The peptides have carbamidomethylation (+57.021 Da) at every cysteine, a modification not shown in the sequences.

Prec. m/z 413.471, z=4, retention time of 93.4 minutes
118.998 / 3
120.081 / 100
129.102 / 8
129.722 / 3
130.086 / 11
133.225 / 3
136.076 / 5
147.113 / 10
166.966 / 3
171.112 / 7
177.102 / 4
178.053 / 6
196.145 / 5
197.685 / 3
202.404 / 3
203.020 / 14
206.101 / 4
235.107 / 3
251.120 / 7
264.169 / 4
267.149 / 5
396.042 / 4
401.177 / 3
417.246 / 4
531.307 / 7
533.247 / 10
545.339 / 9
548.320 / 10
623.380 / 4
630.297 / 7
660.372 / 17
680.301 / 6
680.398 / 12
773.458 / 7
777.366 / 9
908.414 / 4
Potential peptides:
* TPFRNDFLDERLK	0.90
PTMs: none | Bonds covered: 4 of 12 | Precursor neutral mass: 1649.855 Da
Assigned peaks: imm(F) 120.081 | y1-H2O 129.102 | y1-NH3 130.086 | y1 147.113 | a2 171.112 | y4-H2O(2+) 264.169 | internal DER 401.177 | internal FRND 533.247 | y4 545.339 | internal PFRND 630.297 | y5 660.372 | y6 773.458 | internal PFRNDF 777.366

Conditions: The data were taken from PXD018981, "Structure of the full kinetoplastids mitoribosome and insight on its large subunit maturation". The study's record names Leishmania tarentolae and Trypanosoma cruzi cruzi. Protein digestion was performed with trypsin. Data were collected with HCD fragmentation on Q Exactive.